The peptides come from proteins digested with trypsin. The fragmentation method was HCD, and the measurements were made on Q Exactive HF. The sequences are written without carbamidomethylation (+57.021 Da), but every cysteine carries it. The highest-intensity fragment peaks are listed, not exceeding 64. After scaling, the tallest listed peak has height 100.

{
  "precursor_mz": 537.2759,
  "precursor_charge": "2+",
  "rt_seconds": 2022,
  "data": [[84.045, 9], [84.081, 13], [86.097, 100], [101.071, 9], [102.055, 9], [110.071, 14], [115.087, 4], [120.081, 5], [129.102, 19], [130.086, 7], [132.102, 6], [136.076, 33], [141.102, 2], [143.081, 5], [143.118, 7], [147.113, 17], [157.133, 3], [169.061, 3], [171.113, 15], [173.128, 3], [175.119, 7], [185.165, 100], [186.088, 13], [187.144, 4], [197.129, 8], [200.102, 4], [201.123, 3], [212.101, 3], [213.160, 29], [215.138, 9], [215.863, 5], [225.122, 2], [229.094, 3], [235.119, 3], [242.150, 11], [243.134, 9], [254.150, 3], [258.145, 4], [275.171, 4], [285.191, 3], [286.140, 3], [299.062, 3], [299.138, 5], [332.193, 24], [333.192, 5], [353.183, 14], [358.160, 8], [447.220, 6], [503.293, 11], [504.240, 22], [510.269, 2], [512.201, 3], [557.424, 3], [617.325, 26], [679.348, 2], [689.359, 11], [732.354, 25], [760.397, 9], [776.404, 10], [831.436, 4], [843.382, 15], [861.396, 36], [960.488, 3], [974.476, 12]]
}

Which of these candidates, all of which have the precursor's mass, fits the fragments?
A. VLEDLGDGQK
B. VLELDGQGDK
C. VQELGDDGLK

A: VLEDLGDGQK. b and y ion matches: 10 for A, 7 for B and 2 for C.

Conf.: 0.99
Interpreted peaks: y1+ (147.113), y2+ (275.171), y3+ (332.193), y4+ (447.220), y5+ (504.240), y6+ (617.325), y7+ (732.354), y8+ (861.396), y9+ (974.476), b2+ (213.160), y1-H2O+ (129.102), y1-NH3+ (130.086), y2-NH3+ (258.145), y8-H2O+ (843.382), a2+ (185.165), LG-CO internal (143.118), LG internal (171.113), GQ internal (186.088), LE-CO internal (215.138), LE-H2O internal (225.122), LE internal (243.134), DLG internal (286.140), LED internal (358.160), immonium E-H2O (84.045), immonium K-NH3 (84.081), immonium L/I (86.097), immonium Q (101.071), immonium E (102.055)